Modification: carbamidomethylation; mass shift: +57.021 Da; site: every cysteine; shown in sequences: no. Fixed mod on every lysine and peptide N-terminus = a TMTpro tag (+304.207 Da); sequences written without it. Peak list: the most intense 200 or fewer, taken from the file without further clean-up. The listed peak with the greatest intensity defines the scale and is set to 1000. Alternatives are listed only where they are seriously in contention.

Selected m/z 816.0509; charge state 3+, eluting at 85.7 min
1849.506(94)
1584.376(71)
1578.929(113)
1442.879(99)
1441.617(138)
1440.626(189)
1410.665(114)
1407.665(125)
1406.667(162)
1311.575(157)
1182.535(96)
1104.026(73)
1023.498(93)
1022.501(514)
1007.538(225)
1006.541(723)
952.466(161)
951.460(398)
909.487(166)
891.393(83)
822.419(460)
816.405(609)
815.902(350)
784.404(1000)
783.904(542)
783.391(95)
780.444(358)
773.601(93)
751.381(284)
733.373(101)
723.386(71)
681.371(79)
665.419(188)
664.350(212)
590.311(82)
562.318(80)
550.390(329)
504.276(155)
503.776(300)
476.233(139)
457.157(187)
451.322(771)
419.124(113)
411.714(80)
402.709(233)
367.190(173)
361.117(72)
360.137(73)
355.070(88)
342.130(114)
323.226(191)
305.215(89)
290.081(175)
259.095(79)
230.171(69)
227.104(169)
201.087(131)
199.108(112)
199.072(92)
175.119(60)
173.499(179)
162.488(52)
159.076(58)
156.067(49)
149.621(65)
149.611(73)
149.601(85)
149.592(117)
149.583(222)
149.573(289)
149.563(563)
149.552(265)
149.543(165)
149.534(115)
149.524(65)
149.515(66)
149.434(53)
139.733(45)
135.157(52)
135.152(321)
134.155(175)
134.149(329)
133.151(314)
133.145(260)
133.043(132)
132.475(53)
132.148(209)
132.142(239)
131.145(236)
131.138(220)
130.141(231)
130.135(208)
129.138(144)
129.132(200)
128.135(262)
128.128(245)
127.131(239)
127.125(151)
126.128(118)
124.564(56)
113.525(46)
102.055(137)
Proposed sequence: TEESAEACEEPEDDVK 0.99
Theoretical neutral mass: 2445.1350 Da; Explained intensity: 61%; Backbone bonds with an ion: 13 of 15; From protein: ATP-dependent RNA helicase DDX18 (Ddx18, Q8K363); Organism: Mus musculus; Precursor neutral mass: 2445.131 Da; Stretches of unproven order: T1-E3
Assignments:
451.322,y1
550.390,y2
665.419,y3
780.444,y4
909.487,y5
1006.541,y6
503.776,y6(2+)
664.350,b3
751.381,b4
822.419,b5
951.460,b6
1022.501,b7
1182.535,b8
1311.575,b9
1440.626,b10
733.373,b4-18
723.386,a4
159.076,int SA
199.108,int EP-28
201.087,int AE
227.104,int EP
259.095,int EE
290.081,int CE
342.130,int PED
361.117,int EAC
419.124,int CEE
457.157,int PEDD
102.055,Imm-E
133.043,Imm-C(cam)
305.215,tag ion
126.128,reporter ion
127.125,reporter ion
127.131,reporter ion
128.128,reporter ion
128.135,reporter ion
129.132,reporter ion
129.138,reporter ion
130.135,reporter ion
130.141,reporter ion
131.138,reporter ion
131.145,reporter ion
132.142,reporter ion
132.148,reporter ion
133.145,reporter ion
133.151,reporter ion
134.149,reporter ion
134.155,reporter ion
135.152,reporter ion
135.157,reporter ion
504.276,y6(2+)+i
952.466,b6+i
1007.538,y6+i
1023.498,b7+i
1441.617,b10+i

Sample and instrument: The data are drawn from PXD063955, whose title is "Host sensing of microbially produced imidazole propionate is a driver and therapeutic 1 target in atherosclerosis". Source species: Mus musculus. Enzymatic digestion was performed using trypsin. Fragmentation was carried out by HCD, with Orbitrap Fusion as the instrument.